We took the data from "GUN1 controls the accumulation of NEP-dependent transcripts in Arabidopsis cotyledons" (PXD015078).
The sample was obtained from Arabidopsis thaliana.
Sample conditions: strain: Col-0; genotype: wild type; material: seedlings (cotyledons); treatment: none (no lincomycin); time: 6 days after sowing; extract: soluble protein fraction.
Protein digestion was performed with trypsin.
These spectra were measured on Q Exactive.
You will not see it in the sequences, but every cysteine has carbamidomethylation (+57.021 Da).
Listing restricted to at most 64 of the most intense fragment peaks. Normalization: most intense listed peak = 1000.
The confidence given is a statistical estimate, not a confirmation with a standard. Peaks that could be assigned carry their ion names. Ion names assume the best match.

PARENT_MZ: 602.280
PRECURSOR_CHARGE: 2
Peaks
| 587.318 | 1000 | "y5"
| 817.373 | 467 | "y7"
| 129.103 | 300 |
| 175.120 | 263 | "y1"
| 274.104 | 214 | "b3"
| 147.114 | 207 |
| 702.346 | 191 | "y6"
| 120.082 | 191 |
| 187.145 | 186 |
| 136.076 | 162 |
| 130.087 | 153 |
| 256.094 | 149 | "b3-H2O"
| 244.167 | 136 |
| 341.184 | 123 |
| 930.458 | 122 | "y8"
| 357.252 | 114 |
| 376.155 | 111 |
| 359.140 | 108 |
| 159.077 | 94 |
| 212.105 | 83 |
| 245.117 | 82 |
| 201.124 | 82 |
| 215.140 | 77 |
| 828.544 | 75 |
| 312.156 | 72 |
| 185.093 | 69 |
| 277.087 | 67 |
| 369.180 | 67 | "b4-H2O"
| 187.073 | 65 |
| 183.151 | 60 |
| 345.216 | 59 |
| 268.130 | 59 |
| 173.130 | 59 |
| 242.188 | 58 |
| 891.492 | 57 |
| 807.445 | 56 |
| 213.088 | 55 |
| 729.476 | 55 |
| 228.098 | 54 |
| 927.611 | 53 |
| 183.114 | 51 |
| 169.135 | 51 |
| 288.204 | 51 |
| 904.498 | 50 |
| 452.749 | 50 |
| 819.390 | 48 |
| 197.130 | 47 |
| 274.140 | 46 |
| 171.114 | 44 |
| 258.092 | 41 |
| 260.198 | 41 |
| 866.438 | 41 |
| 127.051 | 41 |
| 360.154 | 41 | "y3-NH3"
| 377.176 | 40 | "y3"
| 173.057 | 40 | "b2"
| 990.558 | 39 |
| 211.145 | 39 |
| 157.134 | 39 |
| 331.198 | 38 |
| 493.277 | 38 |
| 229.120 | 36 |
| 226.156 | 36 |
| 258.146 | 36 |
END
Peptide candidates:
* GDTLDDPLSDR (confidence 99%)
Elemental formula: C48H78N14O22
Monoisotopic mass: 1202.5415 Da
Explained intensity: 39%
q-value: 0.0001
Order taken from the database: G1-D2, P7-L8, S9-D10